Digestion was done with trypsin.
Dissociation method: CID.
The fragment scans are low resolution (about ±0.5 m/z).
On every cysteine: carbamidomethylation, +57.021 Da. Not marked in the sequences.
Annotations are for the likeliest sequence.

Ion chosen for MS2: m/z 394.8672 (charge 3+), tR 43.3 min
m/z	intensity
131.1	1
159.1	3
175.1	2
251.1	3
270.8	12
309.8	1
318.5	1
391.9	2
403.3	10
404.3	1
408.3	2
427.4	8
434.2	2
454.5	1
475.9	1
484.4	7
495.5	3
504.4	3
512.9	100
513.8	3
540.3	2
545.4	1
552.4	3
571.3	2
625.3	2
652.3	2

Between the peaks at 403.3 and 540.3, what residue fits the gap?
Delta = 137.0; match: histidine (H) (residue mass 137.1).

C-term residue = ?
R, arginine.

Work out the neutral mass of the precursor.
By the relation M = (m/z − 1.00728) × 3, M is 1181.580 Da.

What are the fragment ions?
y9++ (512.9); y4++ (270.8); y3+ (403.3); y7++ (427.4); y8++ (484.4); b2+ (159.1); y4+ (540.3); y3+ iso1 (404.3)

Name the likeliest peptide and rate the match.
{"GTGNAEIHLDR": "near certain, 99%"}

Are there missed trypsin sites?
No, none.